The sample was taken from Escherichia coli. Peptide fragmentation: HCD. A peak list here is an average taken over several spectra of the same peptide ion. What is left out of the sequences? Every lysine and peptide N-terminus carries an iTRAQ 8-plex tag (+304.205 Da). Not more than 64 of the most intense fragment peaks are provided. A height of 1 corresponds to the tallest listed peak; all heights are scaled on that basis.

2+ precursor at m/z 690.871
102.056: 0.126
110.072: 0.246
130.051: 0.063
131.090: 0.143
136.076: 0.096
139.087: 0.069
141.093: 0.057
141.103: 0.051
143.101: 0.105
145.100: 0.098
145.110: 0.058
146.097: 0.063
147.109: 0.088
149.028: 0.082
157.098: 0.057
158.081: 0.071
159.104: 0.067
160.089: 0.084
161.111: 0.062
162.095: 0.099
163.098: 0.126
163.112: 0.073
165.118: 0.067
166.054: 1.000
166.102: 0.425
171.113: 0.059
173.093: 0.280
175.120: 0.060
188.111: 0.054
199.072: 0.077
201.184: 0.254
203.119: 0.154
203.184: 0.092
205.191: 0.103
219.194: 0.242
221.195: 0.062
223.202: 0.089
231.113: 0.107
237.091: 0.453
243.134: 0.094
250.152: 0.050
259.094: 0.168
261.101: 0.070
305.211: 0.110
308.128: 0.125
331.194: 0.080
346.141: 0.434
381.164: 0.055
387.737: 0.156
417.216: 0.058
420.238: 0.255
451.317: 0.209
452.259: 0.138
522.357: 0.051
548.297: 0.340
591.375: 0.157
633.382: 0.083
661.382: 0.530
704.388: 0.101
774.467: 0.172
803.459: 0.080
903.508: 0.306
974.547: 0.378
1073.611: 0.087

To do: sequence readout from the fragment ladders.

The precursor's neutral mass is 1379.727 Da, given m/z 690.871 and charge 2+.

y series, reading in from the C-terminus, initial value water plus a proton (19.018):
y1 166.054: +147.036 = M(+15.99)
y2 237.091: +71.037 = A
y3 308.128: +71.037 = A
Final y -> MH+: 1072.61 = an unassigned stretch

The b series is read from the N-terminus and starts from a proton (1.007):
b1 420.238: +419.231 = D with the terminal +304.21
b2 548.297: +128.059 = Q
b3 661.382: +113.085 = L/I
b4 774.467: +113.085 = L/I
b5 903.508: +129.041 = E
b6 974.547: +71.039 = A
b7 1073.611: +99.064 = V
Step from the last b ion to MH+ less water: 289.11 = an unassigned stretch

The matched sequence, DQIIEAVAAM(+15.99), has a theoretical mass of 1379.727 Da. The masses do not tell L from I, so that choice is not read from the ladders.

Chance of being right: 99%
Explained peaks: E immonium = 102.056 | y1 = 166.054 | y2-CH4SO = 173.093 | y2 = 237.091 | cleaved tag = 305.211 | y3 = 308.128 | b1 = 420.238 | b2 = 548.297 | a3 = 633.382 | b3 = 661.382 | b4 = 774.467 | b5 = 903.508 | b6 = 974.547 | b7 = 1073.611